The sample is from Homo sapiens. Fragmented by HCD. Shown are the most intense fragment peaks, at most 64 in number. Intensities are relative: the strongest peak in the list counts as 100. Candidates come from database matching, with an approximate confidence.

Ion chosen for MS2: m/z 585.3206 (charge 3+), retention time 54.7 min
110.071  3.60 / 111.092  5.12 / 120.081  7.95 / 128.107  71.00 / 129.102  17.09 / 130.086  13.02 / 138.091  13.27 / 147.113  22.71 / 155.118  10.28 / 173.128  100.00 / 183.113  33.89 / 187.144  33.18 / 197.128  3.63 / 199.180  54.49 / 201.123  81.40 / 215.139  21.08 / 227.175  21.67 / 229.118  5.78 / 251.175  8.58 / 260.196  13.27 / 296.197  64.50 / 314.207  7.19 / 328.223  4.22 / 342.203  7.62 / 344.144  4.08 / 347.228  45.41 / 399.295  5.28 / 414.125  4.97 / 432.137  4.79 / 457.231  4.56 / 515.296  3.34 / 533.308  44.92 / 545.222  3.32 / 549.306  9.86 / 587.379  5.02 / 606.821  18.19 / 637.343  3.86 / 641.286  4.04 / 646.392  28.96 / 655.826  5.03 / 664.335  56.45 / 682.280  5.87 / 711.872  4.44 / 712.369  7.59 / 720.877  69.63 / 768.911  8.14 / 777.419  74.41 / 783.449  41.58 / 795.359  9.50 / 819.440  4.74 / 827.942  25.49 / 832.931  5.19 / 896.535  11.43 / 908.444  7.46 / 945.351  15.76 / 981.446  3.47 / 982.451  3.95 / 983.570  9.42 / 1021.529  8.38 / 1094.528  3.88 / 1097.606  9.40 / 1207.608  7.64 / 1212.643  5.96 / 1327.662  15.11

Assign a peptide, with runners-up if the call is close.
VTLLDDNSLHLWSLK
Probability correct: 99%

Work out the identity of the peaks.
147.113 is y1+ | 260.196 is y2+ | 347.228 is y3+ | 533.308 is y4+ | 646.392 is y5+ | 783.449 is y6+ | 896.535 is y7+ | 983.570 is y8+ | 1097.606 is y9+ | 549.306 is y9++ | 1212.643 is y10+ | 606.821 is y10++ | 1327.662 is y11+ | 664.335 is y11++ | 720.877 is y12++ | 777.419 is y13++ | 827.942 is y14++ | 201.123 is b2+ | 314.207 is b3+ | 129.102 is y1-H2O+ | 130.086 is y1-NH3+ | 515.296 is y4-H2O+ | 655.826 is y11-NH3++ | 711.872 is y12-H2O++ | 712.369 is y12-NH3++ | 768.911 is y13-NH3++ | 183.113 is b2-H2O+ | 296.197 is b3-H2O+ | 173.128 is a2+ | 187.144 is TL-CO internal | 197.128 is TL-H2O internal | 199.180 is LL-CO internal | 215.139 is TL internal | 227.175 is LL internal | 229.118 is LD internal | 328.223 is TLL internal | 342.203 is LLD internal | 344.144 is LDD internal | 432.137 is DDNS internal | 457.231 is LLDD internal | 110.071 is immonium H

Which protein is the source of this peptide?
LLGL scribble cell polarity complex component 2 (LLGL2, Q6P1M3), residues 89 to 103.